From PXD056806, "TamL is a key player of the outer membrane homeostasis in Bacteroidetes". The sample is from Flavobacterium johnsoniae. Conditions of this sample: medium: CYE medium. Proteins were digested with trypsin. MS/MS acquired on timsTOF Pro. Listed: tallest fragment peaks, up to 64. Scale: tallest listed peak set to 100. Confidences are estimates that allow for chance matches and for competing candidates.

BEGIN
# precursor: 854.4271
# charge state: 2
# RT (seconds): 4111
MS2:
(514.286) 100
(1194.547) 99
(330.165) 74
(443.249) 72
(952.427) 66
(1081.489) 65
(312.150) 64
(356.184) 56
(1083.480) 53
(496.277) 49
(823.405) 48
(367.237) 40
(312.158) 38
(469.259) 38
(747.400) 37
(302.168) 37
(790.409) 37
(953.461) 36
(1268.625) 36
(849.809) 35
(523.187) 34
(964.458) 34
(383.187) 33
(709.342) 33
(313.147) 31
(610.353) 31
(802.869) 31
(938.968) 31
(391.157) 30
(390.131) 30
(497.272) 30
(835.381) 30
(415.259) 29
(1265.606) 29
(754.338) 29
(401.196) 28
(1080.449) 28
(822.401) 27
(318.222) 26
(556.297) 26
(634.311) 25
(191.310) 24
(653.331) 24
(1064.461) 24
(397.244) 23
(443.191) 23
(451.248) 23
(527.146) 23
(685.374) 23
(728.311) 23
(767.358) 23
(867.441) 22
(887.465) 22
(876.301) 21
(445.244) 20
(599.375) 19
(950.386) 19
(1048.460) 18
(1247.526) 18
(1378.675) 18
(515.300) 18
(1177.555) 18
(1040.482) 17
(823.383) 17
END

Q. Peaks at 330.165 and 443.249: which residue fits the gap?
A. Here the gap is 113.084, a match for leucine or isoleucine (L/I) with its residue mass of 113.084.

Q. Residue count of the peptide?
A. 15 residues.

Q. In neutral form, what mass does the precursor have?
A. The value is 1706.840 Da, the product of (m/z − 1.00728) and 2.

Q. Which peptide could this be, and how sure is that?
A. ESILALEENYDNGLK (confidence 99%)

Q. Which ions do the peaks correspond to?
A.
| m/z | ion |
|---|---|
| 514.286 | b5 |
| 1194.547 | y10 |
| 330.165 | b3 |
| 443.249 | b4 |
| 952.427 | y8 |
| 1081.489 | y9 |
| 496.277 | b5-H2O |
| 823.405 | y7 |
| 312.158 | b3-H2O |
| 302.168 | a3 |
| 709.342 | y6 |
| 1265.606 | y11 |
| 1064.461 | y9-NH3 |
| 867.441 | b8-H2O |
| 1378.675 | y12 |
| 1177.555 | y10-NH3 |

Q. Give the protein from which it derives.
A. RagB/SusD domain protein (Fjoh_4672, A5FAV5), residues 263 to 277.

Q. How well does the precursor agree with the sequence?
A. m/z calculated: 854.4254. Resulting error: +2.0 ppm.